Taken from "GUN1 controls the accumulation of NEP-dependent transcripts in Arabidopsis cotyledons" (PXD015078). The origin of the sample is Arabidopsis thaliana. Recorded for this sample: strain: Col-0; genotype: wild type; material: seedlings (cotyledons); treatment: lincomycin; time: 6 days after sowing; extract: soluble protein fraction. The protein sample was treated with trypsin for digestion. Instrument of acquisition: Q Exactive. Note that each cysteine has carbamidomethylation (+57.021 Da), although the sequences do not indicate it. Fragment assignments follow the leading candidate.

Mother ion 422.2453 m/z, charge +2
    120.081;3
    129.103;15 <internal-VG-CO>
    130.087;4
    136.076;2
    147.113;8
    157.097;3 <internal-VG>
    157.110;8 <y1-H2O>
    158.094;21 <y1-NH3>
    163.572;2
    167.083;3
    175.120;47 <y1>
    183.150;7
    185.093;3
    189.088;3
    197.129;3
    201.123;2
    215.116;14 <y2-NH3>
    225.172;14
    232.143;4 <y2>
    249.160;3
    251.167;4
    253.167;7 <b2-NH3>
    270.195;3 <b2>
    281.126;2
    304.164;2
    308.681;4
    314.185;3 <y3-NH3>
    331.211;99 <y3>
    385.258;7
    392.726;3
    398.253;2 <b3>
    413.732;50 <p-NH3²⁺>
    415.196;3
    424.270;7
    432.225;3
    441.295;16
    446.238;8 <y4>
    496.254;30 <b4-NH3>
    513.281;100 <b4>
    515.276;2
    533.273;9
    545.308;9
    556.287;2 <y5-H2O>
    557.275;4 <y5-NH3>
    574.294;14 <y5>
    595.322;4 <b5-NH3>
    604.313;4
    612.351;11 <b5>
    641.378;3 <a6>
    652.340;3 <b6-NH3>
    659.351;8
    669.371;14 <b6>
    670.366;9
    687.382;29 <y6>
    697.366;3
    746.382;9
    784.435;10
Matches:
- RLQDVGR: 0.99
Mods: none | Molecular formula: C34H62N14O11 | Monoisotopic mass: 842.4722 Da | Error: +4.5 ppm | Order not fixed by the main ion series: none